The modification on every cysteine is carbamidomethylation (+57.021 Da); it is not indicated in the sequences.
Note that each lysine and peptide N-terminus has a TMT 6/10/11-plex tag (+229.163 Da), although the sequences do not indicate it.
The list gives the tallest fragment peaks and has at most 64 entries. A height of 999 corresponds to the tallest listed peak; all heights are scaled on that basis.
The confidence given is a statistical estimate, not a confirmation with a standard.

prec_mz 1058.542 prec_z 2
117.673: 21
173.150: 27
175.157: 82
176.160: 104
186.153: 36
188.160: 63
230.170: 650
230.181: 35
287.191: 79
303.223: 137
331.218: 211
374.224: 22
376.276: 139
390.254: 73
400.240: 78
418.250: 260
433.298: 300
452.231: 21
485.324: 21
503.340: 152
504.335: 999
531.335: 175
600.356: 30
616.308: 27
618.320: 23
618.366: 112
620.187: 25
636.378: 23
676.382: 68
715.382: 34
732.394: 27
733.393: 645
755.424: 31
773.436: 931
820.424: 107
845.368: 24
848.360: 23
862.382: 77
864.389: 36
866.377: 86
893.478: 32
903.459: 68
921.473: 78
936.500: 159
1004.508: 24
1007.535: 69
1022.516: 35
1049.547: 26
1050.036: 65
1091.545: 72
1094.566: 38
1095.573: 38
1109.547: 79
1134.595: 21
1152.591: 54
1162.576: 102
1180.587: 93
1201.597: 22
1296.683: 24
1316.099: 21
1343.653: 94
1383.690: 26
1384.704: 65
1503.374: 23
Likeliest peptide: TSLSDSTTSAYPGDAGK
Estimated probability: 99%
Calculated mass: 2115.0737 Da; Intensity explained: 86%; Backbone bonds with an ion: 15 of 16; Protein match: Rab3 GTPase-activating protein catalytic subunit (Rab3gap1, Q80UJ7); Protein positions: 535-551; Species: Mus musculus; Order not shown by the fragments: G13-D14
Fragment matches: 376.276 = y1 | 433.298 = y2 | 504.335 = y3 | 676.382 = y5 | 773.436 = y6 | 936.500 = y7 | 1007.535 = y8 | 1094.566 = y9 | 1383.690 = y12 | 331.218 = b1 | 418.250 = b2 | 531.335 = b3 | 618.366 = b4 | 733.393 = b5 | 820.424 = b6 | 921.473 = b7 | 1022.516 = b8 | 1109.547 = b9 | 1180.587 = b10 | 1343.653 = b11 | 755.424 = y6-H2O | 400.240 = b2-H2O | 600.356 = b4-H2O | 715.382 = b5-H2O | 903.459 = b7-H2O | 1004.508 = b8-H2O | 1091.545 = b9-H2O | 1162.576 = b10-H2O | 303.223 = a1 | 390.254 = a2 | 503.340 = a3 | 893.478 = a7 | 1152.591 = a10 | 1049.547 = parent-H2O^2+ | 1050.036 = parent-NH3^2+ | 230.170 = tag ion | 1095.573 = y9 iso1

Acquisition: The sample material stems from Mus musculus. Conditions of this sample: strain: C57BL/6 background; material: tibialis anterior muscle; health: mixed: healthy and Duchenne muscular dystrophy models; multiplexed genotypes: wild type, mdx, mdx52 (3 mice each); fraction: IEF fraction 21. The peptides result from digestion with trypsin. Instrument and fragmentation method: Q Exactive, HCD.